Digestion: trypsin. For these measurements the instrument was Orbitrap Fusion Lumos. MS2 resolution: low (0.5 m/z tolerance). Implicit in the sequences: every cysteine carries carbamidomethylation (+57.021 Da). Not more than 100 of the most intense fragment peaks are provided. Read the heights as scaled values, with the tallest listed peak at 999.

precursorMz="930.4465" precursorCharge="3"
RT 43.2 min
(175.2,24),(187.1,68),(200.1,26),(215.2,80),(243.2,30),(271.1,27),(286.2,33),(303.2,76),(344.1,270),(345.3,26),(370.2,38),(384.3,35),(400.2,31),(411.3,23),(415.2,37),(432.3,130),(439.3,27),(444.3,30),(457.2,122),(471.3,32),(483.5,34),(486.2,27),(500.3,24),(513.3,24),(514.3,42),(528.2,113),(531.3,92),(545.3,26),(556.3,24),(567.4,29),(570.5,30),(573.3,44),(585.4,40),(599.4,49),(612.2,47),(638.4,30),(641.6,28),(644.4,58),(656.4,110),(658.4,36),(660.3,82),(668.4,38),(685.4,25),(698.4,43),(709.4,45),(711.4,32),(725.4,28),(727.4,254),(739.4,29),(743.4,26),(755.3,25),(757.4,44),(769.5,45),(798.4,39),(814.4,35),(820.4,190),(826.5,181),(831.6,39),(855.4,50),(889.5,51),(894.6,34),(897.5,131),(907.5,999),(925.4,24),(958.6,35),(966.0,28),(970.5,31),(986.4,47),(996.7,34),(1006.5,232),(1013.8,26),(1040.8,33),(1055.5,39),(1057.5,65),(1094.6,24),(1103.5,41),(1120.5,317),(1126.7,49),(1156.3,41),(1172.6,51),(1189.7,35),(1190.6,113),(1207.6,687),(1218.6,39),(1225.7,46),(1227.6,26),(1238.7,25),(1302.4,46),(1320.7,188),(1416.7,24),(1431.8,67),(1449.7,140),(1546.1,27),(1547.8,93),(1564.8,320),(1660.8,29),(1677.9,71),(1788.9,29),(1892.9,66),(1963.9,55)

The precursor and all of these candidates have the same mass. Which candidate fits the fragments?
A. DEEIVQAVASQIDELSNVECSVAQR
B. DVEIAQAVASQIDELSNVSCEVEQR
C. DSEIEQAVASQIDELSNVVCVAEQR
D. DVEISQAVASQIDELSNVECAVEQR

B = DVEIAQAVASQIDELSNVSCEVEQR. Number of matched b and y ions: 4 for A, 26 for B, 3 for C and 9 for D.

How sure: high
Ions assigned:
175.2: y1
303.2: y2
432.3: y3
531.3: y4
660.3: y5
820.4: y6
907.5: y7
1006.5: y8
1120.5: y9
1207.6: y10
1320.7: y11
1449.7: y12
725.4: y12++
1564.8: y13
1677.9: y14
1892.9: y16
1963.9: y17
215.2: b2
344.1: b3
457.2: b4
528.2: b5
656.4: b6
727.4: b7
826.5: b8
897.5: b9
1225.7: b12
286.2: y2-NH3
415.2: y3-NH3
513.3: y4-H2O
514.3: y4-NH3
889.5: y7-H2O
1103.5: y9-NH3
1190.6: y10-NH3
1547.8: y13-NH3
1660.8: y14-NH3
1788.9: y15-NH3
439.3: b4-H2O
638.4: b6-H2O
709.4: b7-H2O
1094.6: b11-H2O
187.1: a2
500.3: a5